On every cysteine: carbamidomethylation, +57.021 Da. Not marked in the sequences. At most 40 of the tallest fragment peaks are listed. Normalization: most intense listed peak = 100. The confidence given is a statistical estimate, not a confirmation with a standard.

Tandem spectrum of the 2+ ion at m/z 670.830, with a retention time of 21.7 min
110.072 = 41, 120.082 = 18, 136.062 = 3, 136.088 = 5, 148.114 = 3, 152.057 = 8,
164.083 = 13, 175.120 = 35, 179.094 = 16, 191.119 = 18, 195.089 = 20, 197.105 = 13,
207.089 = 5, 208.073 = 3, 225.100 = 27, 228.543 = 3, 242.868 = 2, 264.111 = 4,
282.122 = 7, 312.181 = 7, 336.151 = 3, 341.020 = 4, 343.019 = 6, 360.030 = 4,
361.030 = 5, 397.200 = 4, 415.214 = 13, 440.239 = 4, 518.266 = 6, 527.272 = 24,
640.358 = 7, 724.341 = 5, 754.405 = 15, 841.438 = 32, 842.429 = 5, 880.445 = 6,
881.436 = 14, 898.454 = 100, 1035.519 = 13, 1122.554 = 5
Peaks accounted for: 175.12 y1 +R; 312.18 y2 +H; 440.24 y3 +Q; 527.27 y4 +S; 640.36 y5 +L; 754.41 y6 +N; 841.44 y7 +S; 898.45 y8 +G; 1035.52 y9 +H; 518.27 y9 2+; 1122.55 y10 +S; 880.45 y8-H2O; 881.44 y8-NH3; 191.12 a2; 195.09 internal-HG; 197.11 internal-SH-CO; 207.09 internal-SH-H2O; 225.10 internal-SH; 264.11 internal-SHG-H2O; 282.12 internal-SHG; 110.07 Imm-H; 120.08 Imm-F
Top candidate: AFSHGSNLSQHR (very strong)
Mods: none
Cleavages seen: 10 of 11
Order not fixed by the main ion series: A1-F2

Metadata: Species of origin: Homo sapiens. The protease used was trypsin. These are HCD spectra.